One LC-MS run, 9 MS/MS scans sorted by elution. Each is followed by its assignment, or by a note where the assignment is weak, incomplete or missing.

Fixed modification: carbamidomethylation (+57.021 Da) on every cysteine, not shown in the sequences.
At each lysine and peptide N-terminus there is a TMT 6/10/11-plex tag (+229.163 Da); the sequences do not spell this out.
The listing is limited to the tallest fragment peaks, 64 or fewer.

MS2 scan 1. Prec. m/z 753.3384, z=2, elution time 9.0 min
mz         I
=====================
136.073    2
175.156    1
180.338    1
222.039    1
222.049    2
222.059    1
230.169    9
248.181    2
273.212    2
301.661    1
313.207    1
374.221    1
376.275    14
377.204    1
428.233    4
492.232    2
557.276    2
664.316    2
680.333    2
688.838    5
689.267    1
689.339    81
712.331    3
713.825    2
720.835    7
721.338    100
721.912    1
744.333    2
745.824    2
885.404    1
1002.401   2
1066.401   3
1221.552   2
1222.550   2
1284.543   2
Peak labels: whole tag 230.169, y1 376.275, b1 377.204, b2-CH4SO 428.233, b2 492.232, b3-CH4SO 557.276, parent-CH4SO++ 721.338, parent-H2O++ 744.333, y5 885.404, b7-CH4SO 1066.401
ID: M(ox)DECSM(ox)DK
How sure: 0.90
Chemical formula: C53[13C]8H102N12[15N]2O23S3
Calculated monoisotopic mass: 1504.6613 Da
Observed mass: 1504.662 Da

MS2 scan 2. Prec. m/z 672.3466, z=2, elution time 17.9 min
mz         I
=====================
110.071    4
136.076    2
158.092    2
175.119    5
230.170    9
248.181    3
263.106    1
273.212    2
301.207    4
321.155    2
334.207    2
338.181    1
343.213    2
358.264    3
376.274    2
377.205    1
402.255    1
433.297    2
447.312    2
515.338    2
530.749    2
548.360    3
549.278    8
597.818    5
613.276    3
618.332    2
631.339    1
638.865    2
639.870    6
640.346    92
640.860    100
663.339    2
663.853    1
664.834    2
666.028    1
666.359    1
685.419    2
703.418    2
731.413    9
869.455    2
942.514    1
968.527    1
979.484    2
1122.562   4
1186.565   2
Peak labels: imm(Y) 136.076, y1-NH3 158.092, y1 175.119, whole tag 230.170, a1 273.212, b1 301.207, y2-NH3 321.155, y2 338.181, b2 402.255, b3 515.338, y4-CH4SO 549.278, y4 613.276, parent-CH4SO++ 640.346, parent-H2O++ 663.339, a5 703.418, b5 731.413, b7-CH4SO 942.514, y8-CH4SO 979.484
ID: ATLTDM(ox)QYR
How sure: 0.90
Chemical formula: C54[13C]4H95N14[15N]O19S
Calculated monoisotopic mass: 1342.6754 Da
Observed mass: 1342.679 Da

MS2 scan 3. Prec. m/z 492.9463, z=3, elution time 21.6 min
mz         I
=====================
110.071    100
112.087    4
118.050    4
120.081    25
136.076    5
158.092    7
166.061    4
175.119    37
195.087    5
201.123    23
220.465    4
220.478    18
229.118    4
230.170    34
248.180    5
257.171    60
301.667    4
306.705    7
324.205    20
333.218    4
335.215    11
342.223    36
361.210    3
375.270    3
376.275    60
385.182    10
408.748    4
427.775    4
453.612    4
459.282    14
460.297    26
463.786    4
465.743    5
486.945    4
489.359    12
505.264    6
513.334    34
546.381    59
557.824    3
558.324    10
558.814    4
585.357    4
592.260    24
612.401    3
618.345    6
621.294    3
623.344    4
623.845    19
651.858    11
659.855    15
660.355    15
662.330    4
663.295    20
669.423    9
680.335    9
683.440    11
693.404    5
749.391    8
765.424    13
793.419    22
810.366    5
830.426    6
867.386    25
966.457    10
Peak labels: imm(R-NH3) 112.087, y1-NH3 158.092, y1 175.119, whole tag 230.170, y3++ 324.205, a1 333.218, b1 361.210, parent-H2O+++ 486.945, b3 505.264, y8++ 558.814, b4 618.345, b8++ 651.858, b6 830.426
ID: MSGLPDKDR
How sure: 0.90
Chemical formula: C57[13C]8H111N15[15N]2O19S
Calculated monoisotopic mass: 1475.8172 Da
Observed mass: 1475.817 Da

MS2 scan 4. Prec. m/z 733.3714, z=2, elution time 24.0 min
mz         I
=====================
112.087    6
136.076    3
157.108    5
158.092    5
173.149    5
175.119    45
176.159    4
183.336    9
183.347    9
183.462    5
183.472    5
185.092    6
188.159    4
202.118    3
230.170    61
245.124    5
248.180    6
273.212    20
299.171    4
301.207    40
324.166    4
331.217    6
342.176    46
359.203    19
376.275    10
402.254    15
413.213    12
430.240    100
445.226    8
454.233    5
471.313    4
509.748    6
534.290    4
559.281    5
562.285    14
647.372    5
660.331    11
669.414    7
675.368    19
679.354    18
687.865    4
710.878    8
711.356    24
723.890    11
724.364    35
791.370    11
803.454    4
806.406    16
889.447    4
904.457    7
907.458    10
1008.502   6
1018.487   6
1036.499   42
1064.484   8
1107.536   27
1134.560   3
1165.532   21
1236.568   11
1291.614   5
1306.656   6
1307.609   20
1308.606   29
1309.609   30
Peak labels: imm(R-NH3) 112.087, y1-H2O 157.108, y1-NH3 158.092, y1 175.119, int PS 185.092, whole tag 230.170, y2-NH3 245.124, a1 273.212, b1 301.207, y3-NH3 342.176, y3 359.203, b2 402.254, y4-NH3 413.213, y4 430.240, a3 534.290, y5 559.281, b3 562.285, a4 647.372, y6 660.331, b4 675.368, parent-H2O++ 724.364, y7 791.370, b5 806.406, b6-H2O 889.447, y8 904.457, b6 907.458, a7 1008.502, b7-H2O 1018.487, b7 1036.499, y9 1064.484, b8 1107.536, y10 1165.532, b10 1291.614
ID: ATCLMTEAPSR
How sure: 0.99
Chemical formula: C57[13C]4H105N16[15N]O20S2
Calculated monoisotopic mass: 1464.7268 Da
Observed mass: 1464.728 Da

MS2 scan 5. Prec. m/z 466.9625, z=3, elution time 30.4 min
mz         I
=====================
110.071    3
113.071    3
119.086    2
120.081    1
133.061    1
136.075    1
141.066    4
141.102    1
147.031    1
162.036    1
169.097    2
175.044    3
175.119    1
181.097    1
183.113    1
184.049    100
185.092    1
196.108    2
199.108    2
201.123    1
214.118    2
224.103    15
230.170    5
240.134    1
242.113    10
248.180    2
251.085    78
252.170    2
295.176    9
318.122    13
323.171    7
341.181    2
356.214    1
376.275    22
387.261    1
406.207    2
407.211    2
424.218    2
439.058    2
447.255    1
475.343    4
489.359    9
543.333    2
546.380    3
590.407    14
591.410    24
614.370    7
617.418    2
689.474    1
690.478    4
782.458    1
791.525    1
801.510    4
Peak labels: whole tag 230.170, y1 376.275, y2 475.343, b3 543.333, y3 546.380, b4 614.370, y4 617.418, b6 782.458
ID: EALAPAAAVK
How sure: 0.90
Chemical formula: C58[13C]8H113N13[15N]2O17
Calculated monoisotopic mass: 1397.8648 Da
Observed mass: 1397.866 Da

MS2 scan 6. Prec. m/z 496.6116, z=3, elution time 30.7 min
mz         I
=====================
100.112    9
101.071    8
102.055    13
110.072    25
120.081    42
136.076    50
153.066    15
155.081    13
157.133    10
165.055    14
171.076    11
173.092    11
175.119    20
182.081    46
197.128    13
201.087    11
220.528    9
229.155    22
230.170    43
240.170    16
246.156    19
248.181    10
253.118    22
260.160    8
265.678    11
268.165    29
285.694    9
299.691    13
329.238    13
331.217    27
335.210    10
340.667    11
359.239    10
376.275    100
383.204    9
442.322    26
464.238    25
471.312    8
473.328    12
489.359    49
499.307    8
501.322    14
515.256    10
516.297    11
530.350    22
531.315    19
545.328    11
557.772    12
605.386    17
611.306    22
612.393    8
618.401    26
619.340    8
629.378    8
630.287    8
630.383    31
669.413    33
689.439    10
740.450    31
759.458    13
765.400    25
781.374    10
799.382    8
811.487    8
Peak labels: imm(E) 102.055, imm(F) 120.081, whole tag 230.170, y1 376.275, b2 464.238, y2 489.359, b3 611.306, y3 618.401, y4 689.439, b5-H2O 781.374, b5 799.382
ID: SM(ox)FSTAELK
How sure: 0.99
Chemical formula: C60[13C]8H112N12[15N]2O20S
Calculated monoisotopic mass: 1486.8107 Da
Observed mass: 1486.813 Da
Another precursor seems to contribute: VLYPGLPDHPGHDIAR, 4+, precursor 497.27. Ions: y1 175.119, y2 246.156, y3 359.239, b2 442.322, b3 605.386, b5 759.458, y7 765.400

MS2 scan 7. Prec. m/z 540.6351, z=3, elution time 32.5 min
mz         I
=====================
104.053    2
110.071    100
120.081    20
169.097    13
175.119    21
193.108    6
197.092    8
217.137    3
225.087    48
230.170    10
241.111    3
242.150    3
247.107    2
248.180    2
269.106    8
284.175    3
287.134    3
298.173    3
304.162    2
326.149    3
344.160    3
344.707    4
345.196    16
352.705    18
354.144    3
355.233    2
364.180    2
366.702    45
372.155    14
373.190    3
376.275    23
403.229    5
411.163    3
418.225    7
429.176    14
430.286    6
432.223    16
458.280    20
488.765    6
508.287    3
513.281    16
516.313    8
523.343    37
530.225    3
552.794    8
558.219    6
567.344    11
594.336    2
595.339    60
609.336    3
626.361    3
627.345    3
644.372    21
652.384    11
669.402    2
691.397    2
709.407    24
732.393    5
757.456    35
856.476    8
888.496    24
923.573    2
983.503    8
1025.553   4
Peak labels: imm(M) 104.053, imm(H) 110.071, y1 175.119, whole tag 230.170, int HM-CO 241.111, int IQ 242.150, int HM 269.106, y2-NH3 287.134, b3++ 298.173, y2 304.162, b1 345.196, int IQI 355.233, b4++ 366.702, int MIQ 373.190, y3 403.229, a2 430.286, b5++ 432.223, b2 458.280, b6++ 488.765, y8++ 513.281, y4 516.313, b7++ 552.794, a3 567.344, b3 595.339, b8++ 609.336, y5-H2O 626.361, y5-NH3 627.345, y5 644.372, b4 732.393, y6 757.456, y7 888.496, y8 1025.553
ID: DIHHMIQIVER
How sure: 0.99
Chemical formula: C68[13C]4H119N20[15N]O19S
Calculated monoisotopic mass: 1618.8816 Da
Observed mass: 1618.883 Da

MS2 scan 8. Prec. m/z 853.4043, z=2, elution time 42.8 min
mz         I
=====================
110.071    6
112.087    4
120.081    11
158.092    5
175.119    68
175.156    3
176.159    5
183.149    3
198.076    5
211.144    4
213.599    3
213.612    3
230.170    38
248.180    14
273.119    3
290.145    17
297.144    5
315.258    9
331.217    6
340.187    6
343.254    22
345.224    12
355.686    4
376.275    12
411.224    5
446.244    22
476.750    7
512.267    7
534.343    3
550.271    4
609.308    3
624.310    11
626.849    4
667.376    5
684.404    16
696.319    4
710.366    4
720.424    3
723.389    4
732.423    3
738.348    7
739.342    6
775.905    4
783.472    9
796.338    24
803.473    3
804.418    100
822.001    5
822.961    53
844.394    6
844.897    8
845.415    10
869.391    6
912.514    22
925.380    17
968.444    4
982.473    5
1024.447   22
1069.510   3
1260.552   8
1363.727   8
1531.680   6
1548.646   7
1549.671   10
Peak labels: imm(H) 110.071, imm(R-NH3) 112.087, imm(F) 120.081, y1-NH3 158.092, y1 175.119, whole tag 230.170, y2-NH3 273.119, y2 290.145, b1 331.217, y6 738.348, parent-H2O++ 844.394, parent-NH3++ 844.897, b6 968.444, b11 1531.680
ID: TEFVDM(ox)VHPDDR
How sure: 0.50
Alternative assignments: TDYEMLSAFENR picked at isotope +1 - 0.25; none of these - 0.25
Observed mass: 1704.794 Da

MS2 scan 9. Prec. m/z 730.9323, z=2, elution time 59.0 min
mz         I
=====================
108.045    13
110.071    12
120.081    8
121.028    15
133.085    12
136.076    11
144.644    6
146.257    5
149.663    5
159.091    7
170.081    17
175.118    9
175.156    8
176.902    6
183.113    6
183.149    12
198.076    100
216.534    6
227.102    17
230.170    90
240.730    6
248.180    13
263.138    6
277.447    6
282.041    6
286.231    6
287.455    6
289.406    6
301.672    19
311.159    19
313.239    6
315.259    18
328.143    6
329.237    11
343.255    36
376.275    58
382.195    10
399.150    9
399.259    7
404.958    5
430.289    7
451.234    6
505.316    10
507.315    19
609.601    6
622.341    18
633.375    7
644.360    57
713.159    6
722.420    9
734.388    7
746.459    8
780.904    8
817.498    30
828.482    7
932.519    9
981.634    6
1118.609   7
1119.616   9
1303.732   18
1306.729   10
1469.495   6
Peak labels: imm(W) 159.091, whole tag 230.170, a1 315.259, b1 343.255, y1 376.275, y2 505.316, y3 633.375, b3 644.360, parent-NH3++ 722.420, y4 746.459, y5 817.498, b5 828.482, y6 932.519, y7 1118.609, y7 13C 1119.616
ID: LWDALQEK
How sure: 0.99
Chemical formula: C62[13C]8H111N13[15N]2O18
Calculated monoisotopic mass: 1459.8441 Da
Observed mass: 1459.850 Da

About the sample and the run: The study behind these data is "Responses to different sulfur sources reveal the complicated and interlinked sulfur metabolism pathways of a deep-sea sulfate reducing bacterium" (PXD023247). Source species: Oceanidesulfovibrio marinus. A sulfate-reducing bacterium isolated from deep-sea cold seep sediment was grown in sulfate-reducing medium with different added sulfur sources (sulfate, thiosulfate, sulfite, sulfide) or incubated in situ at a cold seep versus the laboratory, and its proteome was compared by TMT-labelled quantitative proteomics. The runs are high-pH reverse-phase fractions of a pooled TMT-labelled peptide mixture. Recorded for this sample: run type: fraction series; strain: CS1; material: cells. The protease here was trypsin. Instrument: Q Exactive Plus, HCD.